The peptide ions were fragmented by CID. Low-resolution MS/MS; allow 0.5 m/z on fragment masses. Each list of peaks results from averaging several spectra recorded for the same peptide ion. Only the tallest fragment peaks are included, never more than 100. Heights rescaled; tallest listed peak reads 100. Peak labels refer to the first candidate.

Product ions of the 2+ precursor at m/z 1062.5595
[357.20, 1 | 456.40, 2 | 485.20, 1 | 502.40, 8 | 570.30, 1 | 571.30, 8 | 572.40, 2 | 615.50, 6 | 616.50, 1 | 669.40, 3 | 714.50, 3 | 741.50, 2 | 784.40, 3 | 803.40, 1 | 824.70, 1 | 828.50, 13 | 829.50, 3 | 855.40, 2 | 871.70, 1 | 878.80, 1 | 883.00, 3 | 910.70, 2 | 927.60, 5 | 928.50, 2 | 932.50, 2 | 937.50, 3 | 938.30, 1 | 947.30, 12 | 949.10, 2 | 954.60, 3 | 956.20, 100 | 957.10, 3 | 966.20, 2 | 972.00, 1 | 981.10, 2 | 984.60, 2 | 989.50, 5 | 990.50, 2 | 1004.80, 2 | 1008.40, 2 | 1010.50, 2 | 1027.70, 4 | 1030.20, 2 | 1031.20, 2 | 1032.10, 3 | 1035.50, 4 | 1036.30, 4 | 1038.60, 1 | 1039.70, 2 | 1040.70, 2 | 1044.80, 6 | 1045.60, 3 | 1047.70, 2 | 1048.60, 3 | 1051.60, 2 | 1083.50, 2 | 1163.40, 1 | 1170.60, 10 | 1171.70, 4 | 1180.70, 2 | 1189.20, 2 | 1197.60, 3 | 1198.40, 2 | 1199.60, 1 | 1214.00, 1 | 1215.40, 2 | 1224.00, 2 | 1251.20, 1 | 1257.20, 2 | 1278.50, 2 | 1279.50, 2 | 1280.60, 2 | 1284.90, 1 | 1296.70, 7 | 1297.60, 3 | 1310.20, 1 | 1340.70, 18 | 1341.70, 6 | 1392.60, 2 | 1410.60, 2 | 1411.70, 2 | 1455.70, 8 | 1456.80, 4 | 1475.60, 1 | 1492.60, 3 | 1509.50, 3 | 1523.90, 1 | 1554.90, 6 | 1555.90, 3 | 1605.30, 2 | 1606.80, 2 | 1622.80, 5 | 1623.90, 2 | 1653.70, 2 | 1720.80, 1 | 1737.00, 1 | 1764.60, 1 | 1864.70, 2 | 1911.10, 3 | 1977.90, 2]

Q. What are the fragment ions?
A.
y4	502.40
y5	615.50
y6	714.50
y7	828.50
y8	927.60
y10	1170.60
y12	1340.70
y13	1455.70
y14	1554.90
y17	1911.10
y17++	956.20
b6	669.40
b7	784.40
b9	954.60
b11	1197.60
b12	1296.70
b13	1410.60
b15	1622.80
b18	1977.90
y8-NH3	910.70
y9-NH3	1039.70
y17-H2O++	947.30
b9-NH3	937.50
b10-NH3	1051.60
b11-NH3	1180.70
b12-H2O	1278.50
b12-NH3	1279.50
b13-H2O	1392.60
b14-NH3	1492.60
y5 M+1	616.50
y7 M+1	829.50
y8 M+1	928.50
y10 M+1	1171.70
b11 M+1	1198.40
b12-NH3 M+1	1280.60
b12 M+1	1297.60
y12 M+1	1341.70
b13 M+1	1411.70
y13 M+1	1456.80
y14 M+1	1555.90
b15 M+1	1623.90

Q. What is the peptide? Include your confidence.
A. NVPC(cam)VVDGLNEVNVLNQLK - confident, 99%